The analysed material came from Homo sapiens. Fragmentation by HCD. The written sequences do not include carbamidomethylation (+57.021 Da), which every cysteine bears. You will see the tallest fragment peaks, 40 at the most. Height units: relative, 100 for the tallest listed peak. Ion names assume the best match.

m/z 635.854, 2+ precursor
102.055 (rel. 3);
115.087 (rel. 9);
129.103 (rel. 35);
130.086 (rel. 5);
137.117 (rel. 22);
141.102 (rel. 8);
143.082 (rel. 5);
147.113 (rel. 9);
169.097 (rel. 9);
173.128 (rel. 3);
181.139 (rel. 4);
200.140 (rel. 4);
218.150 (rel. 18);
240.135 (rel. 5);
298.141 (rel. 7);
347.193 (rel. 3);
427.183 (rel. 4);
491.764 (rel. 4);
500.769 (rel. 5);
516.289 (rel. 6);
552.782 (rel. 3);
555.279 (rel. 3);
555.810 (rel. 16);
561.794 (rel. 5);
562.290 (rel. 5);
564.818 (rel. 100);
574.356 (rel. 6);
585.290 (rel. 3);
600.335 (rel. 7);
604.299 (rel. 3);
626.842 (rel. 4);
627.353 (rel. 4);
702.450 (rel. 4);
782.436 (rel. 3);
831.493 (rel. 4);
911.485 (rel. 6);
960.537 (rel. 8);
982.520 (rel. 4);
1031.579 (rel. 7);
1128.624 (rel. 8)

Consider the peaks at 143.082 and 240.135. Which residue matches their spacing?
Measured gap 97.053 versus residue mass 97.053: a match to proline (P).

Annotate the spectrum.
102.055  E immonium
115.087  a(2)
129.103  y(1)-H2O
130.086  y(1)-NH3
141.102  AP-CO internal
143.082  b(2)
147.113  y(1)
169.097  AP internal
200.140  y(2)-H2O
218.150  y(2)
240.135  b(3)
298.141  PAE internal
347.193  y(3)
427.183  PAEE internal
516.289  y(9)²⁺
555.279  PAEEK internal
555.810  y(10)-H2O²⁺
564.818  y(10)²⁺
574.356  y(5)
600.335  y(11)²⁺
626.842  precursor-H2O²⁺
702.450  y(6)
831.493  y(7)
960.537  y(8)
1031.579  y(9)
1128.624  y(10)

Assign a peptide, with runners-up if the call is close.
{"AAPAEEKKVEAK": 0.99}

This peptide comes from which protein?
Large ribosomal subunit protein P1 (RPLP1, P05386), residues 86 to 97.